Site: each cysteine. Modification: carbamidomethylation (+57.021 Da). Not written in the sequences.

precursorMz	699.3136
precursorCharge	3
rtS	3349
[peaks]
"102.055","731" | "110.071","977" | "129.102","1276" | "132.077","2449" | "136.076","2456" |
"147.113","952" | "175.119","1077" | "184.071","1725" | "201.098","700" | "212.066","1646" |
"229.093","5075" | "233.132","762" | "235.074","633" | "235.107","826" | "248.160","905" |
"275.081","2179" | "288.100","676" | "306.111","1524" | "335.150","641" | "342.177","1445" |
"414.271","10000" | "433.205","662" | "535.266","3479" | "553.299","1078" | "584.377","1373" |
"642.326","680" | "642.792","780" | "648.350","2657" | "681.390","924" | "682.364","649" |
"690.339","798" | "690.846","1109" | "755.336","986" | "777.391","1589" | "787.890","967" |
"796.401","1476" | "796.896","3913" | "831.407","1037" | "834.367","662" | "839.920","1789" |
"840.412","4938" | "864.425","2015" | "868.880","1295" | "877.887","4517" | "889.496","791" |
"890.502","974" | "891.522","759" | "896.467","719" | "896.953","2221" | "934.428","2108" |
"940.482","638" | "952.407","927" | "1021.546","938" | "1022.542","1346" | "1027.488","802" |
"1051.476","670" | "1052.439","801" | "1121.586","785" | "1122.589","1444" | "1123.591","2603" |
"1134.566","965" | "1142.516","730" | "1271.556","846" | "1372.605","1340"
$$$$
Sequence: NNISASHTEDYSELSLCR
Probability correct: 0.99
Error: -4.1 ppm | Bond coverage: 14 of 17 | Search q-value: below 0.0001 | Measured neutral mass: 2094.919 Da
Labelled peaks: 102.055 [Imm-E] | 110.071 [Imm-H] | 136.076 [Imm-Y] | 175.119 [y1] | 201.098 [a2] | 212.066 [b2-NH3] | 229.093 [b2] | 335.150 [y2] | 342.177 [b3] | 535.266 [y4] | 648.350 [y5] | 755.336 [y12^2] | 777.391 [y6] | 834.367 [y14^2] | 864.425 [y7] | 868.880 [y15-H2O^2] | 877.887 [y15^2] | 934.428 [y16^2] | 952.407 [b17-H2O^2] | 1027.488 [y8] | 1142.516 [y9] | 1271.556 [y10] | 1372.605 [y11]

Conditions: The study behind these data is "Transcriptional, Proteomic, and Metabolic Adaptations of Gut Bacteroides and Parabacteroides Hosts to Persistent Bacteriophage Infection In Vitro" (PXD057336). The protein sample was treated with trypsin for digestion. Peptides were fragmented with HCD and the spectra were recorded on Orbitrap Exploris 480.